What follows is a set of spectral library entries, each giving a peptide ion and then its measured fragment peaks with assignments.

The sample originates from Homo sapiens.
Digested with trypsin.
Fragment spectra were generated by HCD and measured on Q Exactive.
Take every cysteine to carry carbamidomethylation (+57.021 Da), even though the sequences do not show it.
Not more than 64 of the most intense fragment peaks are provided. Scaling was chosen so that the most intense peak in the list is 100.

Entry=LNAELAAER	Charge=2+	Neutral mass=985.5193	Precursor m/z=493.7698
#1 102.0556[8] = imm(E)
#2 110.0719[18]
#3 120.0814[12]
#4 129.1027[31]
#5 130.0504[4]
#6 136.0762[26]
#7 141.1027[6]
#8 158.0928[12] = y1-NH3
#9 171.1494[3]
#10 173.0564[3]
#11 173.0926[5] = internal-AE-CO
#12 175.0716[7]
#13 175.1195[38] = y1
#14 183.1134[31]
#15 186.0876[11] = internal-NA
#16 200.1398[13] = a2
#17 201.0878[10] = internal-AE
#18 201.1241[7]
#19 203.0667[4]
#20 211.1082[25] = b2-NH3
#21 225.0979[5]
#22 226.1191[3]
#23 228.1349[62] = b2
#24 236.0665[4]
#25 253.0937[16]
#26 254.1503[14]
#27 261.9730[25]
#28 272.1260[3] = internal-AAE
#29 272.1721[4]
#30 274.1867[3]
#31 282.1449[6] = b3-NH3
#32 287.1351[4] = y2-NH3
#33 298.1026[3]
#34 299.1721[17] = b3
#35 304.1632[5] = y2
#36 314.1723[4] = internal-AEL
#37 315.1312[7] = internal-NAE
#38 358.1740[5] = y3-NH3
#39 361.0413[6]
#40 365.1842[3]
#41 368.1206[4]
#42 375.1988[18] = y3
#43 375.2378[5]
#44 383.1936[22]
#45 390.2491[3]
#46 411.1896[14] = b4-NH3
#47 428.2151[5] = b4
#48 429.2117[5] = y4-NH3
#49 445.7217[11]
#50 446.2365[58] = y4
#51 501.2352[4]
#52 518.3073[4]
#53 540.1690[6]
#54 559.3216[82] = y5
#55 589.3444[6]
#56 650.3301[7]
#57 670.3529[5] = y6-H2O
#58 688.3640[45] = y6
#59 718.3840[3]
#60 759.4014[100] = y7
#61 856.4197[9] = y8-NH3
#62 873.4443[40] = y8
#63 884.4152[4]
#64 890.4352[9]
//
Estimated confidence: 99%